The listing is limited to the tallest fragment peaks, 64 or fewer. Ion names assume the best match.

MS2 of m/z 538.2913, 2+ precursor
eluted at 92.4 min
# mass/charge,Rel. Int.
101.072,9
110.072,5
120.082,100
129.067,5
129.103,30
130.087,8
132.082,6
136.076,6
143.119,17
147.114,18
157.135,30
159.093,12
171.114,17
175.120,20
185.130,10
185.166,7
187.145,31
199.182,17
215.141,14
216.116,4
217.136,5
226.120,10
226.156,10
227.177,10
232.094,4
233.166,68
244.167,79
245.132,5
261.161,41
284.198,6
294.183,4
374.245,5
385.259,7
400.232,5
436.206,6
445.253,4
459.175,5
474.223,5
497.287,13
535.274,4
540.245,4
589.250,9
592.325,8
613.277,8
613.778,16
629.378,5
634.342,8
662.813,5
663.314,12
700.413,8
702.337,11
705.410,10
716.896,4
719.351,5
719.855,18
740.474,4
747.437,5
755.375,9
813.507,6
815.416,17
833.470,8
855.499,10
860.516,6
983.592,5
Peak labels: 147.114 is y1 +K, 244.167 is y2 +P, 474.223 is y4 +DD, 589.250 is y5 +D, 702.337 is y6 +I, 815.416 is y7 +L, 261.161 is b2 +LF, 374.245 is b3 +L, 129.103 is y1-H2O, 130.087 is y1-NH3, 226.156 is y2-H2O, 233.166 is a2, 199.182 is int LI-CO, 227.177 is int LI, 459.175 is int IDDD, 120.082 is imm F
Candidate peptides:
- LFLIDDDPK (firm)
Formula: C50H78N10O16 | Precursor error: +7.7 ppm | Bonds covered: 6 of 8 | Protein match: Cargo-transport protein YPP1 (YPP1, A0A1D8PL54) | Organism: Candida albicans | Measured neutral mass: 1074.568 Da | Order not fixed by the main ion series: L1-F2

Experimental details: The sample analysed here came from Candida albicans. Recorded for this sample: material: isolated mitochondria; extract: FASP trypsin digest. Digest: trypsin. Peptides were fragmented with HCD and the spectra were recorded on LTQ Orbitrap Elite.